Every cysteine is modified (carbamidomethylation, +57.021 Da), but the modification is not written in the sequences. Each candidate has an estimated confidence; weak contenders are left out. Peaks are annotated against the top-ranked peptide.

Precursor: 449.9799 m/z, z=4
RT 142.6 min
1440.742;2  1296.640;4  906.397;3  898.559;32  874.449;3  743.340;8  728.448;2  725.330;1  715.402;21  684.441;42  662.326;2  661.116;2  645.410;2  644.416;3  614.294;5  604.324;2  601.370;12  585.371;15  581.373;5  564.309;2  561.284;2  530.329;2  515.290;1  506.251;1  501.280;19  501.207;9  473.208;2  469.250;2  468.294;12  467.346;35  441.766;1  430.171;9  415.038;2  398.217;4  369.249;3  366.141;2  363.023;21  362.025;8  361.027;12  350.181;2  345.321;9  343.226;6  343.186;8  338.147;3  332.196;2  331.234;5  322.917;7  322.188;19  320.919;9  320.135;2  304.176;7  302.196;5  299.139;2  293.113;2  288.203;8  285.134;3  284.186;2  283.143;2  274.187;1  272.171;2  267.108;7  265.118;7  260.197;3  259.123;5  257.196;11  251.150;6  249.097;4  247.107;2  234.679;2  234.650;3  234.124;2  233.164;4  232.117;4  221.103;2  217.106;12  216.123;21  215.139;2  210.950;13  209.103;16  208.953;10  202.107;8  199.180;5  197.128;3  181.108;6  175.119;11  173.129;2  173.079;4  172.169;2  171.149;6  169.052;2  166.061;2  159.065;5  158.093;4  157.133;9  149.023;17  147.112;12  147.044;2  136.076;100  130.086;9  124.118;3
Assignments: 130.086 [y1-NH3], 136.076 [imm. Y], 147.112 [y1], 234.650 [y4++], 260.197 [y2], 299.139 [a2], 320.135 [internal EHA-H2O], 322.188 [internal HAI], 331.234 [y3], 338.147 [internal EHA], 398.217 [internal FIH], 430.171 [internal YEH], 468.294 [y4], 501.207 [internal YEHA], 561.284 [internal YFIH], 581.373 [y5], 728.448 [y6], 906.397 [b7]
Top candidate: YYEHAIEYFIHAIK
Confidence: 99%
Modifications: none
Monoisotopic mass: 1795.8934 Da
Share of listed intensity explained: 26%
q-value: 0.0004
Source protein: vesicle-fusing ATPase (G4VPD0)
Location: 28-41
Protein's organism: Schistosoma mansoni
Residues whose order the peaks leave open: Y1-E7

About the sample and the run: The sample under study is from Schistosoma mansoni. Sample conditions: material: male posterior third (back end); time: adult, 45 days after mouse infection; sex: male. Protease used: trypsin.